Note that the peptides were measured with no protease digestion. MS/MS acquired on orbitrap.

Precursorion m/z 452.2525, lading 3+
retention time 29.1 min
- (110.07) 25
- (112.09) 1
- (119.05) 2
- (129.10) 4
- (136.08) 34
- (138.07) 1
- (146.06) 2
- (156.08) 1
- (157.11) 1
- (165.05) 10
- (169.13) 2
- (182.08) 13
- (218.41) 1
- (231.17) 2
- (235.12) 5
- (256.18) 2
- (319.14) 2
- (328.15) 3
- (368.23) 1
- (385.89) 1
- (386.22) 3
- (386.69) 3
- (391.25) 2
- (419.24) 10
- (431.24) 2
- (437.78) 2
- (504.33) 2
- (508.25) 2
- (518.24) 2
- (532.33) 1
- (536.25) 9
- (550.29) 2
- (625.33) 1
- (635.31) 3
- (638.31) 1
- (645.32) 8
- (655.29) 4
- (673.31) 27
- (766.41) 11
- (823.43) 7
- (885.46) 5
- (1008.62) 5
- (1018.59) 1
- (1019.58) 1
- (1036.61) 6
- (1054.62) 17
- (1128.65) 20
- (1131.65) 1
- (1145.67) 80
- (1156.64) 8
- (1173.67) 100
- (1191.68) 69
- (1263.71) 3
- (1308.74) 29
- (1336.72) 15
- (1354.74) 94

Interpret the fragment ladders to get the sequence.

Neutral mass 1353.736 Da (precursor m/z 452.2525, 3+).

Reading the y ions from the C-terminus, with water plus a proton (19.018) as the start:
y1 182.08: +163.06 = Y
y2 319.14: +137.06 = H
y4 638.31: +319.17 = a gap that may be R + Y (this step gives no order)
y5 766.41: +128.10 = K
y6 823.43: +57.02 = G
Step from the last y ion to MH+: 531.31 = a gap, not read here

b ions in order from the N-terminus, measured from a proton (1.007):
b2 256.18: +255.17 = a gap that may be R + V (this step gives no order)
b3 419.24: +163.06 = Y
b4 532.33: +113.09 = L/I
b? 1036.61: +504.28 = a gap, not read here
b? 1173.67: +137.06 = H
The gap from the last b ion to the whole peptide (MH+, less water) is 163.06, which corresponds to Y

Reading, N- to C-terminus: {255.17}YLGK{319.17}HY (unresolved stretches are given as masses). I and L are not distinguished.

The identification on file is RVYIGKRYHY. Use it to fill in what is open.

255.17: RV, 255.170 by calculation
319.17: RY, 319.164 by calculation
The peptide's calculated mass is 1353.731 Da.

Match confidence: 99%
Explained peaks: 112.09 [imm. R-NH3] | 136.08 [imm. Y] | 182.08 [y1] | 256.18 [b2] | 319.14 [y2] | 391.25 [a3] | 419.24 [b3] | 504.33 [a4] | 532.33 [b4] | 550.29 [y8 2+] | 638.31 [y4] | 766.41 [y5] | 823.43 [y6] | 1019.58 [b8-NH3] | 1036.61 [b8] | 1145.67 [a9] | 1156.64 [b9-NH3] | 1173.67 [b9] | 1354.74 [prec]